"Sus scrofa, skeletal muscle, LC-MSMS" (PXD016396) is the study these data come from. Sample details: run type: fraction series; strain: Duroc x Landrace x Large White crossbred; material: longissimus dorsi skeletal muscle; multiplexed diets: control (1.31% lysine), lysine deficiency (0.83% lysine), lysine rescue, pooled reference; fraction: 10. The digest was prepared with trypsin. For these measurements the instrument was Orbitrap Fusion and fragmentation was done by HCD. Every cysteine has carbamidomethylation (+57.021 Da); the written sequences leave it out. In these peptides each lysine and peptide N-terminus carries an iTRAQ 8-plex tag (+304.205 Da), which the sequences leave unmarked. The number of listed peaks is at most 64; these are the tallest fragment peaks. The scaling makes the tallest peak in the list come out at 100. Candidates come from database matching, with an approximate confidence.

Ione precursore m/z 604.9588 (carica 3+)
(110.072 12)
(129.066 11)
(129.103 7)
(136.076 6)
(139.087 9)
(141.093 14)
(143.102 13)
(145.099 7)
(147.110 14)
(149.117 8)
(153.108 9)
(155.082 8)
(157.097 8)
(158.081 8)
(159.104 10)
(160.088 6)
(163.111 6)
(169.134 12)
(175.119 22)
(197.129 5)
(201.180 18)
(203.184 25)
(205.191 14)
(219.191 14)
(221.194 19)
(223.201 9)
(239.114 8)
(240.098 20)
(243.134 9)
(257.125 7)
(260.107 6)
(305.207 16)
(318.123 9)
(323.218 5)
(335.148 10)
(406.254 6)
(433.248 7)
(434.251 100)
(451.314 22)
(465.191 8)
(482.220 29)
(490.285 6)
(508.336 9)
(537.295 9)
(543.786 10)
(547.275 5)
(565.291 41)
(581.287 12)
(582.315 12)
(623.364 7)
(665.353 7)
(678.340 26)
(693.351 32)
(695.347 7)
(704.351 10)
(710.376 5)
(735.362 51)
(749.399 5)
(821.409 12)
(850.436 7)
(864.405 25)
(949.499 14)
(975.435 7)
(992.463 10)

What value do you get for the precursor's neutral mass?
1811.855 Da = 3 × (m/z − 1.00728).

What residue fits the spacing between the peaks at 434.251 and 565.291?
The match is methionine (M): gap 131.040, residue mass 131.040.

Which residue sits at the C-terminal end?
Arginine, R.

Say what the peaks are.
ion	m/z
y1 +R	175.119
y2 +C	335.148
y3 +F	482.220
y4 +V	581.287
y5 +P	678.340
y6 +G	735.362
y7 +E	864.405
y8 +Q	992.463
b1 +E	434.251
b2 +M	565.291
b3 +Q	693.351
b4 +Q	821.409
y2-NH3	318.123
y3-NH3	465.191
y8-NH3	975.435
a1	406.254
a2	537.295
a3	665.353
internal-GP	155.082
internal-PV-CO	169.134
internal-PV	197.129
internal-QQ	257.125
internal-MQ	260.107

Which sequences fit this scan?
1. EMQQQEGPVFCR | 99%